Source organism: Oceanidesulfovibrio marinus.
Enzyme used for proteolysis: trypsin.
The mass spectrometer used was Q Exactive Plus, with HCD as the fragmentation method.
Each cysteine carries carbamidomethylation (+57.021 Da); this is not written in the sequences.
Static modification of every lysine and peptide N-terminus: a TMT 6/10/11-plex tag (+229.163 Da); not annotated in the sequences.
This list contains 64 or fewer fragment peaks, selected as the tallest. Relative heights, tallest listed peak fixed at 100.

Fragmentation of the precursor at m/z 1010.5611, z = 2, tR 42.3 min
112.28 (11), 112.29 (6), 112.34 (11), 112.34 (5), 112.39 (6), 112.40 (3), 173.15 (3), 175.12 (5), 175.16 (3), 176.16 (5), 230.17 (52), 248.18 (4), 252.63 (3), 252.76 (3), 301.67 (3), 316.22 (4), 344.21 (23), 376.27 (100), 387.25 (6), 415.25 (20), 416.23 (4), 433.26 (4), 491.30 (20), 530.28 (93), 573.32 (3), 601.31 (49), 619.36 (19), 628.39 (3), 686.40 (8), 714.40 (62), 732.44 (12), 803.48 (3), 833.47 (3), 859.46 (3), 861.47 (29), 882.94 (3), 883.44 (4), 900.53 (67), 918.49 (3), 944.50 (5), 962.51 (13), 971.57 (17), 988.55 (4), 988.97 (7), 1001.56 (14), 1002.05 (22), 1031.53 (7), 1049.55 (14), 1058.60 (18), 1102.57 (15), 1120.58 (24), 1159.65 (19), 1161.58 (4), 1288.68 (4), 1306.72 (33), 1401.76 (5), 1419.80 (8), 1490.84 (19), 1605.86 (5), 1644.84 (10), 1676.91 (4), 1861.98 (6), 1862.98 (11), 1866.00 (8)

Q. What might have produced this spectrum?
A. NADAIFTSAPALQDK (prob. 99%)

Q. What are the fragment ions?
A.
230.17: whole tag
316.22: a1
344.21: b1
376.27: y1
387.25: a2
415.25: b2
491.30: y2
530.28: b3
573.32: a4
601.31: b4
619.36: y3
686.40: a5
714.40: b5
732.44: y4
803.48: y5
833.47: a6
861.47: b6
900.53: y6
944.50: b7-H2O
962.51: b7
971.57: y7
1001.56: prec-H2O^2
1002.05: prec-NH3^2
1031.53: b8-H2O
1049.55: b8
1058.60: y8
1102.57: b9-H2O
1120.58: b9
1159.65: y9
1306.72: y10
1401.76: b12
1419.80: y11
1490.84: y12
1605.86: y13
1644.84: b14
1676.91: y14